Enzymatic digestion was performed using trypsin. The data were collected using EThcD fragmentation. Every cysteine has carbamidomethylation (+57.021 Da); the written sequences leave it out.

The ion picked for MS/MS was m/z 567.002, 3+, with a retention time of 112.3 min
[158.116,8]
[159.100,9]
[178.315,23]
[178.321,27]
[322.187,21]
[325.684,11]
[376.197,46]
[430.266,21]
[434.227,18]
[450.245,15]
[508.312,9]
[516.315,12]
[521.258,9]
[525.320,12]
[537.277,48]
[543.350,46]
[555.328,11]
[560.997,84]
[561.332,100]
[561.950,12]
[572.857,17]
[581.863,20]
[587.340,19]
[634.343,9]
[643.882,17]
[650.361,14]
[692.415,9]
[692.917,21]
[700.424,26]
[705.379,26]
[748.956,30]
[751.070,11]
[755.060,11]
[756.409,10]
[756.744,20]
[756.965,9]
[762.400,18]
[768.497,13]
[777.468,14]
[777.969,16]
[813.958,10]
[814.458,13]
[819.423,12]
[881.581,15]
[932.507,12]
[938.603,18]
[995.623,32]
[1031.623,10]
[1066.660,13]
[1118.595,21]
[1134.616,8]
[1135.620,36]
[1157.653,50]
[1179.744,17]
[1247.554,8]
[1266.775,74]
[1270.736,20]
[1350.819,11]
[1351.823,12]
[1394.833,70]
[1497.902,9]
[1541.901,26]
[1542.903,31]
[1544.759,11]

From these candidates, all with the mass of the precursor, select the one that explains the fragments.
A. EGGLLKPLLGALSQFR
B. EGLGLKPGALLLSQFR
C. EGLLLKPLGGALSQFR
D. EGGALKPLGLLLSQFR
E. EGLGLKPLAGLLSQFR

The answer is C. Count the b, y, c and z ions that match: 23 for A, 21 for B, 35 for C, 19 for D and 21 for E.

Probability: 99%
Identified fragments: 561.332 precursor-H2O 3+ isotope | 560.997 precursor-H2O 3+ | 1266.775 c13 | 1394.833 c14 | 1157.653 z11 | 537.277 y4 | 543.350 c5 | 995.623 c10 | 1542.903 c15 isotope | 748.956 z14 2+ | 1541.901 c15 | 700.424 y13 2+ | 705.379 z6 | 322.187 y2 | 430.266 c4 | 1270.736 z12 | 581.863 b12 2+ | 587.340 y11 2+ | 762.400 z7 | 938.603 c9 | 434.227 z3 | 572.857 b12-H2O 2+ | 643.882 y12 2+ | 1179.744 c12 | 777.969 z15 2+ isotope | 881.581 c8 | 450.245 y3 | 650.361 y5 | 777.468 z15 2+ | 1066.660 c11 | 768.497 c7 | 516.315 b11-H2O 2+ | 819.423 z8 | 932.507 z9 | 525.320 b11 2+ | 325.684 y5 2+ | 1031.623 b11-H2O | 521.258 z4 | 756.965 y14 2+ | 634.343 z5 | 692.415 z13 2+ | 508.312 b5-H2O | 159.100 z1